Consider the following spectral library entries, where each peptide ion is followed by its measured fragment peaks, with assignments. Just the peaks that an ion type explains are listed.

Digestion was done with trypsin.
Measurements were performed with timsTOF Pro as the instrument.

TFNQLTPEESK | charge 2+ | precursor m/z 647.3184
- 491.217; I=75 b4
- 571.272; I=174 y5-H2O
- 589.281; I=1000 y5
- 604.308; I=104 b5
- 690.330; I=620 y6
- 785.393; I=91 b7-NH3
- 803.412; I=325 y7
- 1028.477; I=57 y9-NH3
- 1045.509; I=183 y9
Conf.: firm